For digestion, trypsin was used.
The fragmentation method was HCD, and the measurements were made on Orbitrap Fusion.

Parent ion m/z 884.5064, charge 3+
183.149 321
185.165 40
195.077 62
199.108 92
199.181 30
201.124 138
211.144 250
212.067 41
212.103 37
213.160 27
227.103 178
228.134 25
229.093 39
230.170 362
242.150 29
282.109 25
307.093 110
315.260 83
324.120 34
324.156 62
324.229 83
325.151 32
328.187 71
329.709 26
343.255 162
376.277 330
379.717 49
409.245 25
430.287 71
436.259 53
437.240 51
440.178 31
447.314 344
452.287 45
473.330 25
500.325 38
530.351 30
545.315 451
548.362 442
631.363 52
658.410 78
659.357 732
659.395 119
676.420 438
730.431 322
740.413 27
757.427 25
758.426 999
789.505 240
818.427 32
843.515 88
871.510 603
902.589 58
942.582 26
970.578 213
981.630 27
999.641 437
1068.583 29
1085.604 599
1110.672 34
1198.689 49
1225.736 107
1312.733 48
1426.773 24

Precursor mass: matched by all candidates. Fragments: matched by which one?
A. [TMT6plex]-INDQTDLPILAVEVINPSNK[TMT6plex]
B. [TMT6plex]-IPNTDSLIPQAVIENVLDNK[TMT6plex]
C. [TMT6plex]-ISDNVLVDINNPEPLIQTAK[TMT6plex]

C

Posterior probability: 99%
Interpreted peaks:
| m/z | ion |
|---|---|
| 183.149 | PL-CO internal |
| 185.165 | VL-CO internal |
| 199.108 | PE-CO internal |
| 211.144 | PL internal |
| 212.103 | NP internal |
| 213.160 | VL internal |
| 227.103 | PE internal |
| 228.134 | IN internal |
| 229.093 | NN internal |
| 230.170 | cleaved tag |
| 242.150 | IQ internal |
| 315.260 | a1 |
| 324.156 | PEP internal |
| 324.229 | PLI internal |
| 328.187 | LVD internal |
| 329.709 | y4-H2O^2+ |
| 343.255 | b1 |
| 376.277 | y1 |
| 430.287 | b2 |
| 437.240 | PEPL internal |
| 447.314 | y2 |
| 452.287 | PLIQ internal |
| 500.325 | y7^2+ |
| 530.351 | y3-H2O |
| 545.315 | b3 |
| 548.362 | y3 |
| 631.363 | a4 |
| 658.410 | y4-H2O |
| 659.357 | b4 |
| 659.395 | y4-NH3 |
| 676.420 | y4 |
| 730.431 | a5 |
| 740.413 | b5-H2O |
| 758.426 | b5 |
| 789.505 | y5 |
| 843.515 | a6 |
| 871.510 | b6 |
| 902.589 | y6 |
| 942.582 | a7 |
| 970.578 | b7 |
| 981.630 | y7-H2O |
| 999.641 | y7 |
| 1068.583 | b8-NH3 |
| 1085.604 | b8 |
| 1110.672 | y8-H2O |
| 1198.689 | b9 |
| 1225.736 | y9 |
| 1312.733 | b10 |
| 1426.773 | b11 |